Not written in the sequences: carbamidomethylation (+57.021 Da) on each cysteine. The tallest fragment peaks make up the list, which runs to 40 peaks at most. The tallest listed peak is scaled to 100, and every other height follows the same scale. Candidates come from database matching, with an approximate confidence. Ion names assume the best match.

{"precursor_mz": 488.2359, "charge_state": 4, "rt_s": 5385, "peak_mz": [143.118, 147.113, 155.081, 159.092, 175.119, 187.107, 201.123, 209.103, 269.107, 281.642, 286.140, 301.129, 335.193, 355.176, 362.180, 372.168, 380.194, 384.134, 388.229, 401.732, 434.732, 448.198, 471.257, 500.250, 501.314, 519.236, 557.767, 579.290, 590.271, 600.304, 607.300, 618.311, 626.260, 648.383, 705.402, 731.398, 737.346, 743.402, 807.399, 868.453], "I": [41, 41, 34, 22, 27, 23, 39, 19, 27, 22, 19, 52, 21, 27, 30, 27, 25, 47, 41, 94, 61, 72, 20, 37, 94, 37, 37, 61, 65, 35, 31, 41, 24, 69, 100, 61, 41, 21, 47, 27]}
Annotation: 147.113 = y1; 159.092 = y3-18(2+); 335.193 = y3; 372.168 = int. YHA; 380.194 = int. HLE; 384.134 = int. DMH; 434.732 = y8(2+); 448.198 = b3; 471.257 = y5-18; 500.250 = y9(2+); 519.236 = b4; 557.767 = y10(2+); 590.271 = b5; 600.304 = y6-18; 607.300 = y11(2+); 618.311 = y6; 731.398 = y7; 737.346 = b6; 868.453 = y8
First choice: FYHAAFVDMHLEPGSTK (0.99)
Formula: C90H128N22O25S; Intensity explained: 45%; Protein: Transcriptional regulator (B9G79_04790, A0A1Z3N623); Protein positions: 46-62; Measured neutral mass: 1948.914 Da; Order not shown by the fragments: F1-H3, E12-G14, S15-T16
Looks chimeric with: DGPGFLVNR/2 at m/z 487.76, with 175.119 = y1; 388.229 = y3; 501.314 = y4; 648.383 = y5; 705.402 = y6

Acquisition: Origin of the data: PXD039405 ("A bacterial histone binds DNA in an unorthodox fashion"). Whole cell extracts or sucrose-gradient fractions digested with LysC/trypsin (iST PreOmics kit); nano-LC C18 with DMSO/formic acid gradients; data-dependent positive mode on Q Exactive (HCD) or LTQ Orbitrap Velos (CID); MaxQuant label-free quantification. Sample conditions: organism: Bdellovibrio bacteriovorus; material: cells; extract: whole cell extract; method: Q Exactive, HCD, 120 min gradient. Proteins were cut into peptides with trypsin. Fragmented using HCD.